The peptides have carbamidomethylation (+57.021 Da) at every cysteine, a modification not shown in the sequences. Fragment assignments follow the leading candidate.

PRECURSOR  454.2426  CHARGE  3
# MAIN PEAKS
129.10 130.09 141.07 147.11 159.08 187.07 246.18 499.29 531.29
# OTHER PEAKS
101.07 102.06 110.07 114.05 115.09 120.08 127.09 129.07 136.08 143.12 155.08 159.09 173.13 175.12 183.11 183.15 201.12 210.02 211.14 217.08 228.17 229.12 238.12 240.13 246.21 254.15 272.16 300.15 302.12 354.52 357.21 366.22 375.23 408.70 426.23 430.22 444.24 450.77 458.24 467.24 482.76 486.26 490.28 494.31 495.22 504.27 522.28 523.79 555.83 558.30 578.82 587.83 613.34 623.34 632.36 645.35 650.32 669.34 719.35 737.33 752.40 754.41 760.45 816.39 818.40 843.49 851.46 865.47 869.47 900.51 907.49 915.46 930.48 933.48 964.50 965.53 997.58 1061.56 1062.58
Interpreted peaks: 147.11 y1 +K; 246.18 y2 +V; 375.23 y3 +E; 504.27 y4 +E; 632.36 y5 +K; 760.45 y6 +K; 907.49 y7 +M[Oxidation]; 964.50 y8 +G; 482.76 y8²⁺; 1061.56 y9 +P; 531.29 y9²⁺; 354.52 y9³⁺; 587.83 y10²⁺ +L; 645.35 y11²⁺ +D; 187.07 b2 +AD; 300.15 b3 +L; 129.10 y1-H2O; 130.09 y1-NH3; 228.17 y2-H2O; 357.21 y3-H2O; 486.26 y4-H2O; 843.49 y7-CH4SO; 900.51 y8-CH4SO; 499.29 y9-CH4SO²⁺; 522.28 y9-H2O²⁺; 555.83 y10-CH4SO²⁺; 578.82 y10-H2O²⁺; 613.34 y11-CH4SO²⁺; 159.08 a2; 272.16 a3; 127.09 int PG-CO; 155.08 int PG; 183.15 int LP-CO; 201.12 int DL-CO; 211.14 int LP; 229.12 int DL; 302.12 int PGM[Oxidation]; 102.06 imm(E)
Top candidate: ADLPGM[Oxidation]KKEEVK
How sure: 99%
Modified residues: oxidation on M6; Elemental formula: C58H101N15O20S; Mass error: -0.6 ppm; Intensity explained: 72%; Stretches of unproven order: none

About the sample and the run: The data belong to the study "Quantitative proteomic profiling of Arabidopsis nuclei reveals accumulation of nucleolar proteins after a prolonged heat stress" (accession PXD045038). The sample is from Arabidopsis thaliana. The sample: strain: Col-0; material: seedling nuclei; time: 15-day-old seedlings; medium: MS medium with 1% sucrose; extract: nuclear protein extract. The proteins had been digested by trypsin. The spectra were recorded on Q Exactive Plus.